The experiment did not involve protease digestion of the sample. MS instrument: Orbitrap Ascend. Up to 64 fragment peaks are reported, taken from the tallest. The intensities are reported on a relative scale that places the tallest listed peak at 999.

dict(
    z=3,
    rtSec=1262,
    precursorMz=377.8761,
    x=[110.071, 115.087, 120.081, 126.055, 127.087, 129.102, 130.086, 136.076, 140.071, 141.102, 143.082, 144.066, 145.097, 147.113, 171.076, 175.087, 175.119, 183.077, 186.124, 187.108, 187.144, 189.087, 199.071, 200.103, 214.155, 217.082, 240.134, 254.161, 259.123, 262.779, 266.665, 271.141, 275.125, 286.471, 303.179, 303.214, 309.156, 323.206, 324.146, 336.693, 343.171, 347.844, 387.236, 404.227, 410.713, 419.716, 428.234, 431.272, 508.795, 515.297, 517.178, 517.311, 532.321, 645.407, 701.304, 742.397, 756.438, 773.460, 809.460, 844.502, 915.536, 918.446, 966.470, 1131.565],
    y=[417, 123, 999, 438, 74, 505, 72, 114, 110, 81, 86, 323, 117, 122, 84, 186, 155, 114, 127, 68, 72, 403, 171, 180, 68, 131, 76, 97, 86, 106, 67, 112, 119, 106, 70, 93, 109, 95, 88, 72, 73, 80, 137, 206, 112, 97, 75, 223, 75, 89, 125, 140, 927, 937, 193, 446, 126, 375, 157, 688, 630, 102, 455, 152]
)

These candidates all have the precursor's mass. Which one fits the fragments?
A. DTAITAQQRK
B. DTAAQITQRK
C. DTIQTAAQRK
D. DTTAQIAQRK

The answer is B, DTAAQITQRK.

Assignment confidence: confident
Ions assigned:
- 147.113: y1 +K
- 303.214: y2 +R
- 431.272: y3 +Q
- 532.321: y4 +T
- 266.665: y4²⁺
- 645.407: y5 +I
- 323.206: y5²⁺
- 773.460: y6 +Q
- 387.236: y6²⁺
- 844.502: y7 +A
- 915.536: y8 +A
- 508.795: y9²⁺ +T
- 217.082: b2 +DT
- 129.102: y1-H2O
- 130.086: y1-NH3
- 515.297: y4-NH3
- 756.438: y6-NH3
- 199.071: b2-H2O
- 189.087: a2
- 115.087: int. AA-CO
- 143.082: int. AA
- 200.103: int. AQ
- 271.141: int. AAQ